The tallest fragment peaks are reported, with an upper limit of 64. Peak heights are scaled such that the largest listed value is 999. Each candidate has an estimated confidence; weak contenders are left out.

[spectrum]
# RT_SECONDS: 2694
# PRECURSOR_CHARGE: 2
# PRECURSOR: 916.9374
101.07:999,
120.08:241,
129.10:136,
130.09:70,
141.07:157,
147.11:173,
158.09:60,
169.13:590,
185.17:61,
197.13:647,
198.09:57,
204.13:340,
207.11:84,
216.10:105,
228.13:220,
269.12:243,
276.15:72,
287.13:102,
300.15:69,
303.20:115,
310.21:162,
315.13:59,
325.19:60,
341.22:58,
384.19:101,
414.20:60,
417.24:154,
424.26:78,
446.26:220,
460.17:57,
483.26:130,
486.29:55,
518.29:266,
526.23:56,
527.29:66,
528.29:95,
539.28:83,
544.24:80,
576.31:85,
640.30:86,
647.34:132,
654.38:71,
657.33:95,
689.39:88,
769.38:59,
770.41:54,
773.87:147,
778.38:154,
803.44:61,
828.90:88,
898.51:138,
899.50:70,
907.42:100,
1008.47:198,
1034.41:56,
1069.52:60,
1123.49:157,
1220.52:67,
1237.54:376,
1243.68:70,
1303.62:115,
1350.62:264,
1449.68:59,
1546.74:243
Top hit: ASQPVINDTEMETNVGK - confident, 99%
Modified residues: none; Elemental formula: C75H125N21O30S; Bond coverage: 14 of 16; Protein: Something that sticks like glue, isoform A (snama, Q9XZ21); Residues: 789-805; Termini: one end was not made by the enzyme; Order not shown by the fragments: A1-Q3
Peak assignments: 101.07 is immonium Q, 129.10 is y1-H2O, 130.09 is y1-NH3, 141.07 is b2-H2O, 147.11 is y1, 169.13 is internal PV-CO, 197.13 is internal PV, 198.09 is internal SQ-H2O, 204.13 is y2, 216.10 is internal SQ, 228.13 is internal IN, 269.12 is b3-H2O, 287.13 is b3, 303.20 is y3, 310.21 is internal PVI, 325.19 is internal QPV, 384.19 is b4, 417.24 is y4, 424.26 is internal PVIN, 460.17 is internal NDTE, 483.26 is b5, 518.29 is y5, 647.34 is y6, 773.87 is y14++, 778.38 is y7, 828.90 is y15-H2O++, 907.42 is y8, 1008.47 is y9, 1123.49 is y10, 1220.52 is y11-NH3, 1237.54 is y11, 1350.62 is y12, 1449.68 is y13, 1546.74 is y14

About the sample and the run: The sample analysed here came from Drosophila melanogaster. Digestion: trypsin. Instrument: Q Exactive; fragmentation: HCD.